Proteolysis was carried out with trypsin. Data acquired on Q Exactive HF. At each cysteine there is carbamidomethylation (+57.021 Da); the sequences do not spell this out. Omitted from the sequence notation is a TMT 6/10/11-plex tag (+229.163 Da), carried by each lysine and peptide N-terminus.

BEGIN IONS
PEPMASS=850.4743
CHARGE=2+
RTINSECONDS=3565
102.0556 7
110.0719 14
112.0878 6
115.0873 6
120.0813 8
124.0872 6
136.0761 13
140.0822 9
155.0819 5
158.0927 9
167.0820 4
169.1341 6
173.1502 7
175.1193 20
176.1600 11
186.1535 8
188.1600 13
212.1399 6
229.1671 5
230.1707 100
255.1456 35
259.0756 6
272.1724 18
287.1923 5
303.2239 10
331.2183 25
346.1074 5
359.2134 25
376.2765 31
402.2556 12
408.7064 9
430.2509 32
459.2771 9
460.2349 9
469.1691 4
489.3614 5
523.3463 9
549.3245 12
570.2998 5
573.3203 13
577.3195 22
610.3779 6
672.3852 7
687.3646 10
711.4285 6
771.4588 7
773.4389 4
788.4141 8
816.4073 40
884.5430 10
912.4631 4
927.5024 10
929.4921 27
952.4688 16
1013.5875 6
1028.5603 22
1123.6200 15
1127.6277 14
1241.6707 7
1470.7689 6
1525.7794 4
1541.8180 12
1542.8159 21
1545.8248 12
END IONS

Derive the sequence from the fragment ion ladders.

Precursor m/z 850.4743, charge 2+, neutral mass 1698.934 Da.

From a start of water plus a proton (19.018), the y ions read from the C-terminal end:
y1 175.1193: +156.1015 = R
y2 272.1724: +97.0531 = P
y4 460.2349: +188.0625 = a gap that may be G + M, or S + T (this step gives no order)
y6 672.3852: +212.1503 = a gap that may be L/I + V (this step gives no order)
y7 771.4588: +99.0736 = V
y8 884.5430: +113.0842 = L/I
y9 1013.5875: +129.0445 = E
y11 1241.6707: +228.0832 = a gap that may be M + P, or N + N (this step gives no order)
MH+ exceeds the last y ion by 458.27, corresponding to a gap that may be Q + T, after taking off the terminal +229.16 (this step gives no order)

Reading from the N-terminal end, the b series starts at a proton (1.007):
b1 331.2183: +330.2110 = T with the terminal +229.16
b2 459.2771: +128.0588 = Q
b3 573.3203: +114.0432 = N
b4 687.3646: +114.0443 = N
b5 816.4073: +129.0427 = E
b6 929.4921: +113.0848 = L/I
b7 1028.5603: +99.0682 = V
b8 1127.6277: +99.0674 = V

Given the precursor mass, the b ion at 1127.6277 and the y ion at 460.2349 break bonds that are 113.09 apart: L/I

So far the sequence reads TQNNELVVL(188.0625 Da)PR, with masses in place of the unread parts. I and L are not distinguished.

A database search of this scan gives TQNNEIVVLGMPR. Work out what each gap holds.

188.0625 = GM (calculated 188.062)
Total: 1698.929 Da calculated, 1698.934 Da from the precursor.

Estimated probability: 99%
Labelled peaks: whole tag = 230.1707 | b5 = 816.4073 | y2-NH3 = 255.1456 | b6 = 929.4921 | b1 = 331.2183 | b7 = 1028.5603 | y1 = 175.1193 | y2 = 272.1724 | b8 = 1127.6277 | b3 = 573.3203 | a1 = 303.2239 | y8 = 884.5430 | b4 = 687.3646 | y4 = 460.2349 | b2 = 459.2771 | y1-NH3 = 158.0927 | a5 = 788.4141 | imm E = 102.0556 | y11 = 1241.6707 | y7 = 771.4588 | y6 = 672.3852 | imm R-NH3 = 112.0878 | y9 = 1013.5875 | b6-NH3 = 912.4631